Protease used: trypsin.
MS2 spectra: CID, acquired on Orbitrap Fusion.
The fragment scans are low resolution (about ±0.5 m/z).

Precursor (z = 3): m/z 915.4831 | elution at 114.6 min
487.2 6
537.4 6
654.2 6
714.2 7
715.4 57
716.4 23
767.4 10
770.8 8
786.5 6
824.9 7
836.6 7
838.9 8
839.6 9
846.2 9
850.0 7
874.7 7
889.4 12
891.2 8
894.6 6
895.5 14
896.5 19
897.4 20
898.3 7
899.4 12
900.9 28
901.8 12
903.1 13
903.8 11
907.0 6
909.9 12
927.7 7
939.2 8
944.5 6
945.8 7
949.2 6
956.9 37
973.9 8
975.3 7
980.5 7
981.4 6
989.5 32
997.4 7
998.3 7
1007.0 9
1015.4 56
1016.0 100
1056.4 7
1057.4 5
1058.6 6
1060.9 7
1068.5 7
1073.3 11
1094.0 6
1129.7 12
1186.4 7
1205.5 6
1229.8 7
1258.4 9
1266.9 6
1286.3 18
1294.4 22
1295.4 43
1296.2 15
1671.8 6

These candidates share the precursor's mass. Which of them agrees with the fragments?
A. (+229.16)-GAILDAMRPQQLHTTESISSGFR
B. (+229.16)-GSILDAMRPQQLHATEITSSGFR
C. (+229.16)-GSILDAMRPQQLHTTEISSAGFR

B
Count the b and y ions that match: 4 for A, 23 for B and 19 for C.

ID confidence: near certain, 99%
Annotated peaks: 487.2 b3, 537.4 b8(2+), 654.2 y6, 714.2 b11(2+), 715.4 b5, 716.4 b5+i, 767.4 y7, 770.8 b12(2+), 786.5 b6, 836.6 y15(2+), 838.9 b13(2+), 874.7 b14(2+), 896.5 y8, 899.4 b7-H2O, 909.9 prec-H2O(3+), 989.5 b16(2+), 997.4 y9, 1007.0 y18-NH3(2+) or y18-H2O(2+), 1016.0 y18(2+), 1068.5 y10, 1073.3 y19(2+) or b8, 1129.7 y20(2+), 1186.4 y21(2+), 1205.5 y11, 1229.8 y22(2+), 1671.8 y15